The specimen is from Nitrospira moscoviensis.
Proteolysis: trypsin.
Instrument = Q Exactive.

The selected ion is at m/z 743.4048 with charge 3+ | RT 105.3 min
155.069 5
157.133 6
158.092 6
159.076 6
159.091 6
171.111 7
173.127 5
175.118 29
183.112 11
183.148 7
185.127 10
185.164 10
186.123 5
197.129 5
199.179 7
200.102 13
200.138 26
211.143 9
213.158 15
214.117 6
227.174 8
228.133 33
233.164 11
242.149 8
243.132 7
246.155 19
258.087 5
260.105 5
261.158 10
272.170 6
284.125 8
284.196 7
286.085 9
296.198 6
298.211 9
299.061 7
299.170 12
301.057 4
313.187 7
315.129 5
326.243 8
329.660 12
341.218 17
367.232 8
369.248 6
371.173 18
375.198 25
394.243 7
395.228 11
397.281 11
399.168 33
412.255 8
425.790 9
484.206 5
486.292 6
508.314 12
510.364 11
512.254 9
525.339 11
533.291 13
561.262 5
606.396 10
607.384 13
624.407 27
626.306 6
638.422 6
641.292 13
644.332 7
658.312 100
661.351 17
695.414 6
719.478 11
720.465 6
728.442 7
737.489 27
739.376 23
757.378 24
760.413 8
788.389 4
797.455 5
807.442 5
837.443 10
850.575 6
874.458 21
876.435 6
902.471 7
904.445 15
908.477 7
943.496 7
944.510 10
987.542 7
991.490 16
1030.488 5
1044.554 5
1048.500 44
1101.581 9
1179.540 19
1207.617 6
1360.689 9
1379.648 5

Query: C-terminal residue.
Arginine, written R.

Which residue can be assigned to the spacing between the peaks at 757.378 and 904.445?
The observed gap, 147.067, agrees with the residue mass of phenylalanine (F), 147.068.

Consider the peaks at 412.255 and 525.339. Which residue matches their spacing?
gap=113.084; residue=leucine or isoleucine (L/I); residue mass=113.084

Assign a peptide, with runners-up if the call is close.
QVALIVLLAQMGSFVPADEAR
Chance of being right: 99%

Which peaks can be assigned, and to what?
| m/z | ion |
|---|---|
| 658.312 | y6 |
| 1048.500 | y10 |
| 228.133 | b2 |
| 175.118 | y1 |
| 737.489 | b7 |
| 624.407 | b6 |
| 200.138 | a2 |
| 375.198 | y3 |
| 757.378 | y7 |
| 739.376 | y7-H2O |
| 1179.540 | y11 |
| 246.155 | y2 |
| 991.490 | y9 |
| 213.158 | int(IV) |
| 904.445 | y8 |
| 200.102 | int(AQ) |
| 641.292 | y6-NH3 |
| 607.384 | b6-NH3 |
| 299.170 | b3 |
| 508.314 | b5-NH3 |
| 329.660 | y6++ |
| 397.281 | int(VALI) |
| 525.339 | b5 |
| 395.228 | b4-NH3 |
| 719.478 | b7-H2O |
| 185.127 | int(AL) |
| 185.164 | int(IV-CO) |
| 606.396 | b6-H2O |
| 298.211 | int(ALI) |
| 227.174 | int(LI) |
| 284.125 | int(PAD) |
| 326.243 | int(LIV) |
| 412.255 | b4 |
| 171.111 | int(VA) |
| 394.243 | b4-H2O |
| 284.196 | int(VAL) |
| 199.179 | int(LI-CO) |
| 313.187 | int(LAQ) |
| 157.133 | int(AL-CO) |
| 720.465 | b7-NH3 |
| 850.575 | b8 |
| 158.092 | y1-NH3 |
| 561.262 | y5 |
| 484.206 | int(PADEA) |
| 260.105 | int(QM) |
| 1030.488 | y10-H2O |
| 197.129 | int(VP) |

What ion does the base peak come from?
At m/z 658.312 the ion is y6, which denotes the last 6 residues (PADEAR), charge 1+.

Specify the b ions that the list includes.
b2, b3, b4, b5, b6, b7 and b8.